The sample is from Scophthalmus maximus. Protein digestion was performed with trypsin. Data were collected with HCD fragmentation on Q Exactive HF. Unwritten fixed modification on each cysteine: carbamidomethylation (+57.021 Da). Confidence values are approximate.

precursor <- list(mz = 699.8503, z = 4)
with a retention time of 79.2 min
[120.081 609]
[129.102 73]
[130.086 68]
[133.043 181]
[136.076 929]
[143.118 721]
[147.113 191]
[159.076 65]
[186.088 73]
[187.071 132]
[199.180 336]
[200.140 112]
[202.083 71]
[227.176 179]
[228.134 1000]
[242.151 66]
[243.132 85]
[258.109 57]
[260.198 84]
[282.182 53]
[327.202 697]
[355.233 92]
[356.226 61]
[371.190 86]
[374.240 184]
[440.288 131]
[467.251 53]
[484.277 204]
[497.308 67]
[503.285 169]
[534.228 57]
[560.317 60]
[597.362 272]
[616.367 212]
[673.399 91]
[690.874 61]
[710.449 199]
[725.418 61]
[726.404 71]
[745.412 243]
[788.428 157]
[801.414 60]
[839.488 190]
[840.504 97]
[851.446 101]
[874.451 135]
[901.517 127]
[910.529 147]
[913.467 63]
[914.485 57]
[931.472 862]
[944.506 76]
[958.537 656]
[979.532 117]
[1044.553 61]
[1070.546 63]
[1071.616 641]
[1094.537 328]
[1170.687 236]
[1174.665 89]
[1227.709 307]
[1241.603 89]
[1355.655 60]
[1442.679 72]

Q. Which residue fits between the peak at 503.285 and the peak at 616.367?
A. Taking the difference yields 113.082, in agreement with leucine or isoleucine (L/I), residue mass 113.084.

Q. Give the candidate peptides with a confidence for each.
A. LIQELLEACVNASNFYGEELENIK [very high]

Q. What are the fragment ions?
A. 228.134 (int. NI), 136.076 (imm. Y), 931.472 (y8), 120.081 (imm. F), 199.180 (a2), 1094.537 (y9), 597.362 (b5), 745.412 (y6), 616.367 (y5), 484.277 (b4), 710.449 (b6), 147.113 (y1), 839.488 (b7), 374.240 (y3), 133.043 (imm. C(cam)), 227.176 (b2), 503.285 (y4), 910.529 (b8), 874.451 (y7), 187.071 (int. GE), 200.140 (int. NI-CO), 355.233 (b3), 1241.603 (y10), 371.190 (int. IQE), 243.132 (int. EL), 260.198 (y2), 129.102 (y1-H2O), 186.088 (int. NA), 1442.679 (y12), 202.083 (int. SN), 130.086 (y1-NH3), 242.151 (int. IQ), 159.076 (int. AS), 1070.546 (b9), 913.467 (y8-H2O), 1355.655 (y11), 258.109 (int. QE), 467.251 (b4-NH3)

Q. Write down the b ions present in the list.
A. b2, b3, b4, b5, b6, b7, b8 and b9.

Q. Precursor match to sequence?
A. From the calculated m/z, 699.8495, an error of +1.2 ppm follows.

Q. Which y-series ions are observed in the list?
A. y1, y2, y3, y4, y5, y6, y7, y8, y9, y10, y11 and y12.